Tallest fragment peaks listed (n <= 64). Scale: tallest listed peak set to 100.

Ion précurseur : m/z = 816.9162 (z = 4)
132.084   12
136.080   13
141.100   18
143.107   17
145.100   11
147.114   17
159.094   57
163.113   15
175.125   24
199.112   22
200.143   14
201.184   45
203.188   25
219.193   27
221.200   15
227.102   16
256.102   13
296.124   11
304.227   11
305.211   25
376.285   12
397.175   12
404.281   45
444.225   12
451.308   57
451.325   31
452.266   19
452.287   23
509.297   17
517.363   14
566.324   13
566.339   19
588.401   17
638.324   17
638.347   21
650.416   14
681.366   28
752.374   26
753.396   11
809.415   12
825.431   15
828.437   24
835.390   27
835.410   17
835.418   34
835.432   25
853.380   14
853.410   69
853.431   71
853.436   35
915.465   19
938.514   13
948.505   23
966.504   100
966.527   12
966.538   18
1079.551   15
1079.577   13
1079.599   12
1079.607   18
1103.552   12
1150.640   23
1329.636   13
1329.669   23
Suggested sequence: [iTRAQ8plex]-FGENTIIANIDTGVWPESTSFDDK[iTRAQ8plex]
Confidence in the match: high
Explained intensity: 31%
Cleavages seen: 15 of 23
Protein's organism: Arachis hypogaea
Observed mass: 3263.636 Da
Ion assignments: 451.325: y1, 566.339: y2, 681.366: y3, 828.437: y4, 915.465: y5, 1103.552: y7, 1329.636: y9, 452.287: b1, 509.297: b2, 638.347: b3, 752.374: b4, 853.436: b5, 966.527: b6, 1079.607: b7, 1150.640: b8, 835.432: b5-H2O, 948.505: b6-H2O, 444.225: internal TGVW, 159.094: immonium W, 305.211: whole tag

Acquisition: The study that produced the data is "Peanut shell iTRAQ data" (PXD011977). Species of origin: Arachis hypogaea. The sample: run type: fraction series; material: shell; extract: high-pH reversed-phase peptide fraction; itraq channels: mixed treatment conditions. Cleaved with trypsin. Instrument = TripleTOF 5600.